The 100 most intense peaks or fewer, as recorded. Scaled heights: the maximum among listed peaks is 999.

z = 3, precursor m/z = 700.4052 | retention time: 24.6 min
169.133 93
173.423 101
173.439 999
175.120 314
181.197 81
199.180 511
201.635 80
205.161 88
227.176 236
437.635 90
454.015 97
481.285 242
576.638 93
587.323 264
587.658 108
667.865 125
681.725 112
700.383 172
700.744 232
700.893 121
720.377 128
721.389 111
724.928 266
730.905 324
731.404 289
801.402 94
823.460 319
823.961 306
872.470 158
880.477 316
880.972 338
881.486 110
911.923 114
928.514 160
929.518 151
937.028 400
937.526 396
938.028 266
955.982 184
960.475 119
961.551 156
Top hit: IILNGKGEVVDIKPYERR [highly likely, 90%]
Modifications: none
Molecular formula: C94H159N27O27
Theoretical neutral mass: 2098.1899 Da
Share of listed intensity explained: 57%
Bond coverage: 7 of 17
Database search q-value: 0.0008
Protein match: Ribonuclease R (rnr, Q185A2)
Protein positions: 424-441
Organism: Clostridioides difficile
Neutral mass: 2098.194 Da
Peak annotations:
m/z 175.120: y1
m/z 199.180: a2
m/z 227.176: b2
m/z 481.285: y7(2+)
m/z 587.323: y15(3+)
m/z 587.658: y15(3+) isotope
m/z 720.377: y5
m/z 730.905: y12(2+)
m/z 731.404: y12(2+) isotope
m/z 823.460: y14(2+)
m/z 823.961: y14(2+) isotope
m/z 880.477: y15(2+)
m/z 880.972: y15(2+) isotope
m/z 928.514: y16-NH3(2+)
m/z 937.028: y16(2+)
m/z 937.526: y16(2+) isotope
m/z 938.028: y16(2+) 2nd isotope
m/z 961.551: y7

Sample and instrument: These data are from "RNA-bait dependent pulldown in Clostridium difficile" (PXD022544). The sample was obtained from Clostridioides difficile 630. Experimental condition: strain: 630; material: cell lysate; extract: RNA-bait pull-down eluate (streptavidin beads). Digestion enzyme: trypsin. MS/MS on Orbitrap Fusion, fragmentation by HCD.